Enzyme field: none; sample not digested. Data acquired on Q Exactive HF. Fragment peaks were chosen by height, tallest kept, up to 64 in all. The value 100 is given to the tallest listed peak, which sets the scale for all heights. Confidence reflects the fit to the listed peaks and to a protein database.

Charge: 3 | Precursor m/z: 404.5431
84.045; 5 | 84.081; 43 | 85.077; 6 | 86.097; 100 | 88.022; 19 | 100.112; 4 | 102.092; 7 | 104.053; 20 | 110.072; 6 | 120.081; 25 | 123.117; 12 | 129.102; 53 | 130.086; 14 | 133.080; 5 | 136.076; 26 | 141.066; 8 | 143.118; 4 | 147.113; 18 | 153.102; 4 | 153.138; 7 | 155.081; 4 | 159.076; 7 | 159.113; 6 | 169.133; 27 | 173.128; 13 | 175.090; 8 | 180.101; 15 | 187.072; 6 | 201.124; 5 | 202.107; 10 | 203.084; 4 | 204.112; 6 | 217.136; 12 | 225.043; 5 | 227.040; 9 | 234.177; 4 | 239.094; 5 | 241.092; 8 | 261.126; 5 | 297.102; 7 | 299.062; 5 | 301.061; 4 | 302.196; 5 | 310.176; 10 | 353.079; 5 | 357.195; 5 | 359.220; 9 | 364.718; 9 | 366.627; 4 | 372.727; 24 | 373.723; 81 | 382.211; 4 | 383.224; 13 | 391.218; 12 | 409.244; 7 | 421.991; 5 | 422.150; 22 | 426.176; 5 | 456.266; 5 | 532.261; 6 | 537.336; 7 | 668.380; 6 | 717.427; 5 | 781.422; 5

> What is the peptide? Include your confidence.
LM(ox)ADPMKVYK (good) or LMADPM(ox)KVYK (speculative)

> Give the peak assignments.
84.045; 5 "?" | 84.081; 43 "imm(K-NH3)" | 85.077; 6 "?" | 86.097; 100 "imm(L/I)" | 88.022; 19 "?" | 100.112; 4 "?" | 102.092; 7 "?" | 104.053; 20 "imm(M)" | 110.072; 6 "?" | 120.081; 25 "?" | 123.117; 12 "?" | 129.102; 53 "y1-H2O" | 130.086; 14 "y1-NH3" | 133.080; 5 "?" | 136.076; 26 "imm(Y)" | 141.066; 8 "?" | 143.118; 4 "?" | 147.113; 18 "y1" | 153.102; 4 "?" | 153.138; 7 "?" | 155.081; 4 "?" | 159.076; 7 "?" | 159.113; 6 "?" | 169.133; 27 "?" | 173.128; 13 "?" | 175.090; 8 "?" | 180.101; 15 "?" | 187.072; 6 "?" | 201.124; 5 "?" | 202.107; 10 "?" | 203.084; 4 "?" | 204.112; 6 "?" | 217.136; 12 "?" | 225.043; 5 "?" | 227.040; 9 "?" | 234.177; 4 "?" | 239.094; 5 "?" | 241.092; 8 "?" | 261.126; 5 "b2" | 297.102; 7 "?" | 299.062; 5 "?" | 301.061; 4 "?" | 302.196; 5 "?" | 310.176; 10 "y2" | 353.079; 5 "?" | 357.195; 5 "internal PMK" | 359.220; 9 "?" | 364.718; 9 "?" | 366.627; 4 "?" | 372.727; 24 "?" | 373.723; 81 "?" | 382.211; 4 "?" | 383.224; 13 "?" | 391.218; 12 "?" | 409.244; 7 "y3" | 421.991; 5 "?" | 422.150; 22 "?" | 426.176; 5 "?" | 456.266; 5 "internal PMKV" | 532.261; 6 "?" | 537.336; 7 "y4" | 668.380; 6 "y5" | 717.427; 5 "?" | 781.422; 5 "?"

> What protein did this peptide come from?
Nuclear receptor corepressor 2 (NCOR2, Q9Y618), residues 415 to 424.